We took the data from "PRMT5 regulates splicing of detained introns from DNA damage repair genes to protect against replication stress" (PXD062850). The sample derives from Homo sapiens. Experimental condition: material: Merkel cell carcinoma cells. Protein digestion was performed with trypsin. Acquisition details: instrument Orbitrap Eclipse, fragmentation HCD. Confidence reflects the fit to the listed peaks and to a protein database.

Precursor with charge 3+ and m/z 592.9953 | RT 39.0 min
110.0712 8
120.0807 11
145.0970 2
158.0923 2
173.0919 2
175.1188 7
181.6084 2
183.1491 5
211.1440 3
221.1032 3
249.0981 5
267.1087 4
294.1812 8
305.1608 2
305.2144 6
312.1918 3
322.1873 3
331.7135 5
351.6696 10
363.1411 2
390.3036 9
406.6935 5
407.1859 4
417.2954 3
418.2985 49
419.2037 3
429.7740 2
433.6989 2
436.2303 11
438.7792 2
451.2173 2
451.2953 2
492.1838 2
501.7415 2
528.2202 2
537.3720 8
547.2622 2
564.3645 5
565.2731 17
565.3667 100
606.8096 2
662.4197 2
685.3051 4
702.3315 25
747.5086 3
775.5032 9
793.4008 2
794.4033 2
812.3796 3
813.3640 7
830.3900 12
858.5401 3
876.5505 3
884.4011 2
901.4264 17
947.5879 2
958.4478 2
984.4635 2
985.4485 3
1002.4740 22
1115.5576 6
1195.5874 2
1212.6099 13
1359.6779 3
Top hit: [+304.2071]-LFPLTAQHENFR 0.99
Modifications: a TMTpro tag on the N-terminus
Monoisotopic mass: 1775.9643 Da
Error: -0.2 ppm
Bond coverage: 11 of 11
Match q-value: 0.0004
Source protein: Ubiquitin carboxyl-terminal hydrolase isozyme L1 (UCHL1, P09936)
Specificity: one end was not made by the enzyme
Stretches of unproven order: none
Assignments: 110.0712 = H immonium, 120.0807 = F immonium, 145.0970 = internal-TA-CO, 158.0923 = y1-NH3, 173.0919 = internal-TA, 175.1188 = y1, 183.1491 = internal-PL-CO, 211.1440 = internal-PL, 249.0981 = internal-HE-H2O, 267.1087 = internal-HE, 294.1812 = internal-PLT-H2O, 305.1608 = y2-NH3, 305.2144 = whole tag, 312.1918 = internal-PLT, 322.1873 = y2, 351.6696 = y5²⁺, 390.3036 = a1, 406.6935 = y6-H2O²⁺, 407.1859 = y6-NH3²⁺, 418.2985 = b1, 419.2037 = y3-NH3, 436.2303 = y3, 451.2173 = y7²⁺, 501.7415 = y8²⁺, 528.2202 = internal-HENF, 537.3720 = a2, 547.2622 = y4-H2O, 565.2731 = y4, 565.3667 = b2, 606.8096 = y10²⁺, 662.4197 = b3, 685.3051 = y5-NH3, 702.3315 = y5, 747.5086 = a4, 775.5032 = b4, 812.3796 = y6-H2O, 813.3640 = y6-NH3, 830.3900 = y6, 858.5401 = b5-H2O, 876.5505 = b5, 884.4011 = y7-NH3, 901.4264 = y7, 947.5879 = b6, 984.4635 = y8-H2O, 985.4485 = y8-NH3, 1002.4740 = y8, 1115.5576 = y9, 1195.5874 = y10-NH3, 1212.6099 = y10, 1359.6779 = y11